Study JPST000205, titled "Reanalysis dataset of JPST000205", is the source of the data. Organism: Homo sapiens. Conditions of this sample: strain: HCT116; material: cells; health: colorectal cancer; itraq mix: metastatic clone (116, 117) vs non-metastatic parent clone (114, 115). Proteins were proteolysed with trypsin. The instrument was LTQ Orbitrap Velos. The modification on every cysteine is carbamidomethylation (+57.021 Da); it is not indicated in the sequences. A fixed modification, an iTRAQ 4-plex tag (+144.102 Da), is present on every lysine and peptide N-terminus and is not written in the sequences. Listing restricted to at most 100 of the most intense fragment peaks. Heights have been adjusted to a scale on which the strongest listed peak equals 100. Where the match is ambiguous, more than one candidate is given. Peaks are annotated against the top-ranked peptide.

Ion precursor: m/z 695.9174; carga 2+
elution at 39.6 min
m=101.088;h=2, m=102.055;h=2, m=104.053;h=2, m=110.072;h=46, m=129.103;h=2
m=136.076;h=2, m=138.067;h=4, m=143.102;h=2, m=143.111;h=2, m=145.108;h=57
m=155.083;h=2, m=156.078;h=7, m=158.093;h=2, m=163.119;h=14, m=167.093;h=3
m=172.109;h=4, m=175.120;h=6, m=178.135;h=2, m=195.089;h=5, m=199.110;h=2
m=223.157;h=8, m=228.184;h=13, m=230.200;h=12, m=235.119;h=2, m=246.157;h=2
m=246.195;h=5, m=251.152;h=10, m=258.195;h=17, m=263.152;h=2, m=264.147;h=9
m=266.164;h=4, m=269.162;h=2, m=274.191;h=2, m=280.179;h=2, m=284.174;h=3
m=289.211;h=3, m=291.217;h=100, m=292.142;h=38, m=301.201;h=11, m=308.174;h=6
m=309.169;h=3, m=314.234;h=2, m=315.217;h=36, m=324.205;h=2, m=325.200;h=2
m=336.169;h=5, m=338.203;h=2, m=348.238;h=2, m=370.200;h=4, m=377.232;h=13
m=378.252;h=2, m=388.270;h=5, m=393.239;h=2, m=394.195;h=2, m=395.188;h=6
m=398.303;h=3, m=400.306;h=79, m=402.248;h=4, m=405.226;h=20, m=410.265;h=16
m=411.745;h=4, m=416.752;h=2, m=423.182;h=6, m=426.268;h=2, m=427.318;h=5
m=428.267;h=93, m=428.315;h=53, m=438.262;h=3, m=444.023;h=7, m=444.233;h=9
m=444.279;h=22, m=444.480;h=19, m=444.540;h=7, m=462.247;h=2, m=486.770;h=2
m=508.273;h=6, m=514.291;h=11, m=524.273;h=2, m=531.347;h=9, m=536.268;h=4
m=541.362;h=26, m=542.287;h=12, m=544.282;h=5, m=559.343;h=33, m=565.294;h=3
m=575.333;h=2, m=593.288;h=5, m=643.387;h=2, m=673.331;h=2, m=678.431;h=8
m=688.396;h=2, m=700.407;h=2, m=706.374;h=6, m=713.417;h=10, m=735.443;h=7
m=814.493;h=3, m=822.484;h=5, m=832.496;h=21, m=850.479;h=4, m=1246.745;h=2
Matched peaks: y1+ at 291.217, y3+ at 541.362, y5+ at 735.443, y6+ at 832.496, y6++ at 416.752, b1+ at 258.195, b2+ at 315.217, b4+ at 559.343, b6+ at 713.417, b7+ at 850.479, y1-NH3+ at 274.191, y2-H2O+ at 410.265, a1+ at 230.200, a3+ at 400.306, a4+ at 531.347, a7+ at 822.484, internal PG at 155.083, internal GH-CO at 167.093, internal GH at 195.089, internal HI-CO at 223.157, internal HI at 251.152, internal PGH at 292.142, internal GHI at 308.174, internal PGHI at 405.226, internal MPGH at 423.182, internal PGHIH at 542.287, imm M at 104.053, imm H at 110.072, intact tag at 145.108
Assignment: IGIMPGHIHK (prob. 99%)
Share of listed intensity explained: 56% | Bonds covered: 7 of 9 | Order not fixed by the main ion series: I3-M4, I8-H9